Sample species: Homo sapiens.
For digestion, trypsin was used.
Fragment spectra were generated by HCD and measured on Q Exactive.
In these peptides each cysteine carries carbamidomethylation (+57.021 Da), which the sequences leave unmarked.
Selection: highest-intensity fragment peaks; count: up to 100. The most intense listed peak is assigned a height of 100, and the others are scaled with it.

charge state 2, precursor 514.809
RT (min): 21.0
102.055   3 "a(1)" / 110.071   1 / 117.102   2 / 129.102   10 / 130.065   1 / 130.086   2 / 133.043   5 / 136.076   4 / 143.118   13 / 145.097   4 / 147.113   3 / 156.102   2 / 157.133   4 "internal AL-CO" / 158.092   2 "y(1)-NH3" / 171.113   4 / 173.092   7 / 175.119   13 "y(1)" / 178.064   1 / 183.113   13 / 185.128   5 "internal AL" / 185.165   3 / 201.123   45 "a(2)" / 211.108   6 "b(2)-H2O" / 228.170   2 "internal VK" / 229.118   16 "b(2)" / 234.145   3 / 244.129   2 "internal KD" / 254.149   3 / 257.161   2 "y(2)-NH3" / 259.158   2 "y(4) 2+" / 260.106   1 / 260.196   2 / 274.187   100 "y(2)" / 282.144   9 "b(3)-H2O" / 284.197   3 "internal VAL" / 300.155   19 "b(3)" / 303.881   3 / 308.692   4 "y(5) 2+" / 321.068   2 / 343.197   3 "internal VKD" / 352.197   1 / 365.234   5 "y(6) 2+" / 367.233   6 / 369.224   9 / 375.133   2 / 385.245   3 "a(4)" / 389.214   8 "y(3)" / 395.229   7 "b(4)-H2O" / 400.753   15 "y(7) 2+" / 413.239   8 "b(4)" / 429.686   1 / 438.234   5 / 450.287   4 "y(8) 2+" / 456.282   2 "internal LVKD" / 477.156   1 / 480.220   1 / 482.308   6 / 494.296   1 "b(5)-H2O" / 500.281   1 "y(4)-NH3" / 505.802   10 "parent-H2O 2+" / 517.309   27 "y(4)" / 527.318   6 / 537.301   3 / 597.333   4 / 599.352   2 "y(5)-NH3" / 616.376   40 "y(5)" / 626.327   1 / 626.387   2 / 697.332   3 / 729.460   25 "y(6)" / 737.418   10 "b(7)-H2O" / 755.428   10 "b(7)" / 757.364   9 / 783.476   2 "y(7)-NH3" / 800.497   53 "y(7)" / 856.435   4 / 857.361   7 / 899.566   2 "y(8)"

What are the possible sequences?
EVALVKDVR
Probability correct: 0.99
Probably co-isolated: AVCCVGFSK, 2+, precursor 514.24. Ions: 147.113 is y(1) | 171.113 is b(2) | 234.145 is y(2) | 438.234 is y(4) | 537.301 is y(5) | 697.332 is y(6) | 857.361 is y(7)